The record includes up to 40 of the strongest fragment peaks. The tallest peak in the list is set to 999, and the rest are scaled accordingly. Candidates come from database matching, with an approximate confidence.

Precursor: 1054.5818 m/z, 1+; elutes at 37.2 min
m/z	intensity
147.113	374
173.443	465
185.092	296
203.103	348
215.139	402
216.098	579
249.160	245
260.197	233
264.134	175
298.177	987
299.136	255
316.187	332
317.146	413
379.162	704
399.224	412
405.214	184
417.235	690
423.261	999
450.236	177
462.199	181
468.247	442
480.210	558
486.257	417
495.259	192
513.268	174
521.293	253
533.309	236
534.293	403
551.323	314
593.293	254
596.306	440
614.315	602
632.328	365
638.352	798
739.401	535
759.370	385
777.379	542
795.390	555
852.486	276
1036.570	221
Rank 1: TTLTSQYIK, probability 99%
Chemical formula: C47H79N11O16 | Calculated mass: 1053.5706 Da | Precursor error: +3.7 ppm | Matched intensity: 72% | Cleavages seen: 7 of 8 | Protein match: Plectin (PLEC, Q15149) | Position in protein: 1464-1472 | Taxon: Homo sapiens | Order not shown by the fragments: none
Assigned peaks: 147.113 (y(1)); 203.103 (b(2)); 215.139 (internal TL); 216.098 (internal SQ); 260.197 (y(2)); 299.136 (internal TSQ-H2O); 316.187 (b(3)); 317.146 (internal TSQ); 379.162 (internal SQY); 399.224 (b(4)-H2O); 405.214 (internal QYI); 417.235 (b(4)); 423.261 (y(3)); 480.210 (internal TSQY); 486.257 (b(5)-H2O); 533.309 (y(4)-H2O); 534.293 (y(4)-NH3); 551.323 (y(4)); 614.315 (b(6)-H2O); 632.328 (b(6)); 638.352 (y(5)); 739.401 (y(6)); 777.379 (b(7)-H2O); 795.390 (b(7)); 852.486 (y(7)); 1036.570 (precursor-H2O)

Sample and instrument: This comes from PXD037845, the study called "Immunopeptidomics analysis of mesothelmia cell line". The sample is from Homo sapiens. No protease was used to prepare these peptides. Source instrument: Orbitrap Fusion.